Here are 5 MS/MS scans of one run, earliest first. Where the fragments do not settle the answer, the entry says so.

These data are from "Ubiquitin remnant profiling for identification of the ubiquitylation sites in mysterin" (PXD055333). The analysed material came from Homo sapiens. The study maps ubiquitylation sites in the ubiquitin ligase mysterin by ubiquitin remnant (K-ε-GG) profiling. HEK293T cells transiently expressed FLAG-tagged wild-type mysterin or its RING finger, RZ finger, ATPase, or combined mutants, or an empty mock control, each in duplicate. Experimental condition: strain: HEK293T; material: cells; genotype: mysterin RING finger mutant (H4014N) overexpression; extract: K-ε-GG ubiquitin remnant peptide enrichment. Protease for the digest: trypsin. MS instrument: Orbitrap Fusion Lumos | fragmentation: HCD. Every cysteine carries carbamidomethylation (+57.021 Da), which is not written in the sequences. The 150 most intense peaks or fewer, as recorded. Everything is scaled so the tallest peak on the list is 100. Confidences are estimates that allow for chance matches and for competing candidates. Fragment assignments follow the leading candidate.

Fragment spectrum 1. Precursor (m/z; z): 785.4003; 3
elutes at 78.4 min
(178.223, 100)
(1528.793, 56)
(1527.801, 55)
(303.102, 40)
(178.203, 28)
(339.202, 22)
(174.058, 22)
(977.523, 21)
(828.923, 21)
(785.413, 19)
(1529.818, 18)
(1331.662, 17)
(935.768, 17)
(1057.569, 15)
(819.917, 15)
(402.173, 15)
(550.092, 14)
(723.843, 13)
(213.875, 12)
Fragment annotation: 1331.662 y10, 1527.801 y12 +PV, 174.058 b1 +[Acetyl]-M, 303.102 b2 +E, 402.173 b3 +V, 819.917 y13-NH3^2, 339.202 internal-PLQ, 1528.793 y12 13C
Sequence: [Acetyl]-MEVSPLQPVNENMQVNK[GG]IK
Reliability: high, 85%
Elemental formula: C100H168N28O33S2
Calculated monoisotopic mass: 2353.1770 Da
From protein: DNA topoisomerase 2-alpha (TOP2A, P11388)
Neutral mass: 2353.179 Da
Order not shown by the fragments: S4-Q7, P8-V9, N10-K19

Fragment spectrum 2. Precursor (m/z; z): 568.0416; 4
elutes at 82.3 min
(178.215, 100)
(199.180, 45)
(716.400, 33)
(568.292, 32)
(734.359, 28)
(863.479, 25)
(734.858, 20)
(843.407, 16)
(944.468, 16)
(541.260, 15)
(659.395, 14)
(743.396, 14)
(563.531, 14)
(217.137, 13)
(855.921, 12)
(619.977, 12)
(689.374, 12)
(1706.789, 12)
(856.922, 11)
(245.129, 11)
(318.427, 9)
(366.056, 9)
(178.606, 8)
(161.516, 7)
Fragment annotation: 843.407 y8, 541.260 y10^2 +HT, 734.359 y14^2, 199.180 a2, 563.531 parent-H2O^4, 734.858 y14^2 13C
Sequence: LIDAFK[GG]GVVMHTFGGYANSK
Reliability: low, 60%
Neutral mass: 2268.137 Da

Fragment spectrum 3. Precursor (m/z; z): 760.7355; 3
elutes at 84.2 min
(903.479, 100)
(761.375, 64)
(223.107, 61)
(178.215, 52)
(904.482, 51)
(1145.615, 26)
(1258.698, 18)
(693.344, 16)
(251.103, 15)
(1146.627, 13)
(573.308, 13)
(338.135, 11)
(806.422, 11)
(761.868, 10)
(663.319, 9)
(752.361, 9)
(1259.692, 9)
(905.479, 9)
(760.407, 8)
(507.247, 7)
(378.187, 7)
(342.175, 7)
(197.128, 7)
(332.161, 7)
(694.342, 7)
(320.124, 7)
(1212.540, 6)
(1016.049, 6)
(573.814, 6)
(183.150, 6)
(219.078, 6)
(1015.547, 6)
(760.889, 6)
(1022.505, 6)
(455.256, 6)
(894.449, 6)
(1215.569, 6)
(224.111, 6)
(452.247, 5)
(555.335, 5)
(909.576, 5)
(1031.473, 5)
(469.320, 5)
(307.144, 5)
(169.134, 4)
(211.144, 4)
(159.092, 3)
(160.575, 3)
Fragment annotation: 507.247 y5, 693.344 y7 +SV, 806.422 y8 +I, 903.479 y9 +P, 452.247 y9^2, 1145.615 y10 +K[GG], 573.308 y10^2, 1258.698 y11 +L, 1015.547 y18^2, 251.103 b2 +SY, 338.135 b3 +S, 1022.505 b9, 320.124 b3-H2O, 663.319 b6-H2O, 223.107 a2, 183.150 internal-PI-CO, 211.144 internal-PI, 219.078 internal-SM, 342.175 internal-NNL, 224.111 a2 13C, 573.814 y10^2 13C, 694.342 y7 13C, 904.482 y9 13C, 905.479 y9 13C2, 1016.049 y18^2 13C, 1146.627 y10 13C, 1259.692 y11 13C
Sequence: SYSMIVNNLLK[GG]PISVEGSSK
Reliability: high, 90%
Elemental formula: C99H166N26O33S
Calculated monoisotopic mass: 2279.1831 Da
From protein: Calcyclin-binding protein (CACYBP, Q9HB71)
Neutral mass: 2279.185 Da
Order not shown by the fragments: S1-Y2, M4-L9, S14-V15, E16-K20

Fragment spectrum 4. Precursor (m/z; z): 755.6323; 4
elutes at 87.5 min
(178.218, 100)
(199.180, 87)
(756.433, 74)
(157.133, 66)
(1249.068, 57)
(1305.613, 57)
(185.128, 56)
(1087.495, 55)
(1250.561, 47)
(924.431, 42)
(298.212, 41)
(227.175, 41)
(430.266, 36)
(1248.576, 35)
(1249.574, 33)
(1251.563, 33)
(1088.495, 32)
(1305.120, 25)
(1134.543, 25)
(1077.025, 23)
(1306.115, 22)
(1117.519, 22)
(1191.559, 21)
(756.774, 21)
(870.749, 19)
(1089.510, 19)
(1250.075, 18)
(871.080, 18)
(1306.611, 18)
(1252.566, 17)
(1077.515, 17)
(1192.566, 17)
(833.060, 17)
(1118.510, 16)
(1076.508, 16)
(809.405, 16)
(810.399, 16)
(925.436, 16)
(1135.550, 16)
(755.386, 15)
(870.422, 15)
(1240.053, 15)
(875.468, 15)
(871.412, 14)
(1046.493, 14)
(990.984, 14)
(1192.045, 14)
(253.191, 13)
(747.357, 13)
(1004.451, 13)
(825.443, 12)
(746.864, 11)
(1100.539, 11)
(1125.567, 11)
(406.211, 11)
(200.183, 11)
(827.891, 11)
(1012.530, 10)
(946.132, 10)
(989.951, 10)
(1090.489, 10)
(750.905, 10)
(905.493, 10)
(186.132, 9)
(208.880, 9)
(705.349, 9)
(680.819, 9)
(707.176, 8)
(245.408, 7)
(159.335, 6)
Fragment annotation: 430.266 y4, 809.405 y7 +DTY, 924.431 y8 +D, 1087.495 y9 +Y, 1250.561 y10 +Y, 746.864 y11^2 +K[GG], 1076.508 y17^2, 1248.576 y20^2 +DND, 1305.120 y21^2 +L, 870.422 y21^3, 185.128 b2 +AI, 298.212 b3 +L, 1240.053 y20-NH3^2, 157.133 a2, 199.180 internal-IL-CO, 227.175 internal-IL, 406.211 internal-K[GG]Y, 186.132 b2 13C, 200.183 internal-IL-CO 13C, 870.749 y21^3 13C, 871.080 y21^3 13C2, 871.412 y21^3 13C3, 925.436 y8 13C, 1088.495 y9 13C, 1249.068 y20^2 13C, 1249.574 y20^2 13C2, 1250.075 y20^2 13C3, 1251.563 y10 13C, 1252.566 y10 13C2, 1305.613 y21^2 13C, 1306.115 y21^2 13C2, 1306.611 y21^2 13C3
Sequence: AILILDNDGDRLFAK[GG]YYDDTYPSVK
Reliability: high, 90%
Elemental formula: C137H207N33O44
Calculated monoisotopic mass: 3018.4975 Da
From protein: Coatomer subunit zeta-1 (COPZ1, P61923)
Neutral mass: 3018.500 Da
Order not shown by the fragments: A1-I2, D6-D8, G9-A14, D19-Y21, P22-K25

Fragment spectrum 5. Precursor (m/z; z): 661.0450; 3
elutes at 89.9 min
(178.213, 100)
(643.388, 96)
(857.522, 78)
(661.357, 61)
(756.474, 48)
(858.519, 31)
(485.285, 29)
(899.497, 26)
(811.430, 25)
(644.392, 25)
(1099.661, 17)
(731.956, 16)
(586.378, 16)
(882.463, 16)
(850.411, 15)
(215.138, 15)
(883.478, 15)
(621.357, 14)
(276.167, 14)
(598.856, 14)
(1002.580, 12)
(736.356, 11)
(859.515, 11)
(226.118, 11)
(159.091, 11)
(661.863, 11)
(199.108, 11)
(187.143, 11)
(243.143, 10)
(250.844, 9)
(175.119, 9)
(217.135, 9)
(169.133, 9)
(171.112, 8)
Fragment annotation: 175.119 y1 +R, 643.388 y6, 756.474 y7 +I, 857.522 y8 +T, 1099.661 y9 +K[GG], 199.108 b2 +TP, 811.430 b8, 882.463 b9 +A, 171.112 a2, 187.143 internal-TI-CO, 215.138 internal-TI, 226.118 internal-PQ, 644.392 y6 13C, 858.519 y8 13C, 859.515 y8 13C2
Sequence: TPQGLSNLAK[GG]TIGQVLAR
Reliability: high, 90%
Elemental formula: C85H149N27O27
Calculated monoisotopic mass: 1980.1116 Da
From protein: EKC/KEOPS complex subunit TP53RK (TP53RK, Q96S44)
Neutral mass: 1980.113 Da
Order not shown by the fragments: T1-P2, Q3-L8, G13-A17